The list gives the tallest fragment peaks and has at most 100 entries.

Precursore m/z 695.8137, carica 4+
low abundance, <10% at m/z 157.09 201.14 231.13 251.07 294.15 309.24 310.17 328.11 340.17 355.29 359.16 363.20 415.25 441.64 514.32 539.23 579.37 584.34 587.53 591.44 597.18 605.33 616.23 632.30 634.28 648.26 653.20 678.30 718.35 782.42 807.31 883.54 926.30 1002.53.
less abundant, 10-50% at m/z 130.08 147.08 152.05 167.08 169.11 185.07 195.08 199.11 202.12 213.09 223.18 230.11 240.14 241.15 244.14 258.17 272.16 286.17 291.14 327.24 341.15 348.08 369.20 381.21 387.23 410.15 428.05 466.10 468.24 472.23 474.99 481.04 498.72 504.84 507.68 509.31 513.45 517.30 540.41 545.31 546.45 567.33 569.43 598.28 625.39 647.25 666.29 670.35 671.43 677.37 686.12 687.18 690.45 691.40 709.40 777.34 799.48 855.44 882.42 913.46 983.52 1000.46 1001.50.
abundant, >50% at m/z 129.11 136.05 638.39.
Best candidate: EKEPTKPLES(+79.97)PTS(+79.97)PVSNETTSSFK (60%); else EKEPT(+79.97)KPLESPTS(+79.97)PVSNETTSSFK (15%); else EKEPT(+79.97)KPLES(+79.97)PTSPVSNETTSSFK (10%)
Localization is not certain.
Source protein: A-kinase anchor protein 12 (Akap12, Q9WTQ5)
Taxon: Mus musculus
Observed mass: 2779.226 Da
Peak assignments, taking the likeliest candidate: 129.11: y1-H2O | 240.14: b2-H2O | 1000.46: y9 | 670.35: y6 | 387.23: b3 | 369.20: b3-H2O | 799.48: y7 | 468.24: y4 | 147.08: y1 | 567.33: b5-H2O | 1001.50: y9 isotope | 913.46: y8 | 258.17: b2 | 381.21: y3 | 709.40: b12++ | 294.15: y2 | 363.20: y3-H2O | 782.42: y7-NH3 or a7

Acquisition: Organism of origin: Mus musculus. The mass spectrometer used for acquisition was Orbitrap Fusion Lumos. Fragment masses are of low resolution, good to about 0.5 m/z.